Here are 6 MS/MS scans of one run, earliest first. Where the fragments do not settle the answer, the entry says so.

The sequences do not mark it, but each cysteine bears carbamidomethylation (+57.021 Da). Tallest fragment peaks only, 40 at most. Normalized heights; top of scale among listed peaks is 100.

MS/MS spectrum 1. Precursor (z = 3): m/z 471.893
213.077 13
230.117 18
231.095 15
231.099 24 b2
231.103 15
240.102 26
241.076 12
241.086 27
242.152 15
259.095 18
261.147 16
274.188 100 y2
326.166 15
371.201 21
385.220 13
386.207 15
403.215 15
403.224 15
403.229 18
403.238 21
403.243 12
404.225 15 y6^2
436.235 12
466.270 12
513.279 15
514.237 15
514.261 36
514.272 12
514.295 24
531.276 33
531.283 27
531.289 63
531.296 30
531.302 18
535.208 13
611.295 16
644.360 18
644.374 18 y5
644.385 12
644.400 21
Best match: [+42.0106]-TSSMASYEQLVR
Reliability: 0.35

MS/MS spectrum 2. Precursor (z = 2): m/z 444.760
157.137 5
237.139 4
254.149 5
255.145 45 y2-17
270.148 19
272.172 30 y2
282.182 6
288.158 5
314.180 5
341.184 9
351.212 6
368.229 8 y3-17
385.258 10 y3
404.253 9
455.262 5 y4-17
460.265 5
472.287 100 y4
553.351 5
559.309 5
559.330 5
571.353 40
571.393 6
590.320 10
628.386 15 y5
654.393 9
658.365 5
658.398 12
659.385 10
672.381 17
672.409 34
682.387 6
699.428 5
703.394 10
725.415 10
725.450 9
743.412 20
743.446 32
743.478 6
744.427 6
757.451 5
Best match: LM[+15.9949]RSLPR
Reliability: 0.85
Molecular formula: C37H69N13O10S; Matched intensity: 38%; Bond coverage: 4 of 6; Protein match: Small subunit processome component 20 homolog (Utp20, Q5XG71)

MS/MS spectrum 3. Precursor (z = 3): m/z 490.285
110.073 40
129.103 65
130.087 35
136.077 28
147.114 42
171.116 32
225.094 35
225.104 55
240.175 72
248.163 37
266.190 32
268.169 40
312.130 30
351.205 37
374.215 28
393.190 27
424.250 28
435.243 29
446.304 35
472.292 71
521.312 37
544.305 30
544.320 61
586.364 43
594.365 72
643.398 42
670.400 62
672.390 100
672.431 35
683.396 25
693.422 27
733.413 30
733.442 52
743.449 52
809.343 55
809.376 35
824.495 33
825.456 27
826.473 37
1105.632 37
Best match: unidentified

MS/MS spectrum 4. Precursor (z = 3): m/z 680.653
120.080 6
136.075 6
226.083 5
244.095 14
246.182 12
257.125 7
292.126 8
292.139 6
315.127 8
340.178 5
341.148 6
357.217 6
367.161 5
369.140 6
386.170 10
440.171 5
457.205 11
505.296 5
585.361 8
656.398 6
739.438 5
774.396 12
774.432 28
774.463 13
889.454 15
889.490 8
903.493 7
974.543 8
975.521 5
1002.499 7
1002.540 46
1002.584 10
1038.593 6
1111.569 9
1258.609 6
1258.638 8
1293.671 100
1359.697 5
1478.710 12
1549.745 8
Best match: unassigned

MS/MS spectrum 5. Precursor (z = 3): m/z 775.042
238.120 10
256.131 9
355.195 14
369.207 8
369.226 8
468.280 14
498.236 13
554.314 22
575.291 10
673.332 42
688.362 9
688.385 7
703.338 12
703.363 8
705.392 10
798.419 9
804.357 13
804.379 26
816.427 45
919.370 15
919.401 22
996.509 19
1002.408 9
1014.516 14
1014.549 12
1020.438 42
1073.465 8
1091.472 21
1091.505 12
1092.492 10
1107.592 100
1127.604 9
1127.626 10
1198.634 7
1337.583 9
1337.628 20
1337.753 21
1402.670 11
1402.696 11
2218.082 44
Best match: not identified

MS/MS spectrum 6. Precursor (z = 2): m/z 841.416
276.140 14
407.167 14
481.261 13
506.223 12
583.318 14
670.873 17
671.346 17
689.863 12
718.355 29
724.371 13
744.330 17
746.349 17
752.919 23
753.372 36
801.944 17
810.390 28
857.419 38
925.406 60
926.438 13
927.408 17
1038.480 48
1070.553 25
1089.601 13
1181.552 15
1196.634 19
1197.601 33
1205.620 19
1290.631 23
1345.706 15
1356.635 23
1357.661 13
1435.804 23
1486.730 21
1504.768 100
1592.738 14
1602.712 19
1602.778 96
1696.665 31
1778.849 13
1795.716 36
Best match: unidentified

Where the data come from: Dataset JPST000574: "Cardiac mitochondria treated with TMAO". The sample derives from Mus musculus. Cardiac mitochondrial fractions; SDS-PAGE lanes cut into 7 sections, in-gel trypsin digestion; nano-LC (ChromeXP C18 chip, trap and elute, 40 min gradient) coupled to TripleTOF 5600+ via nano-ESI, duplicate injections. The protease used was trypsin. MS instrument: TripleTOF 5600.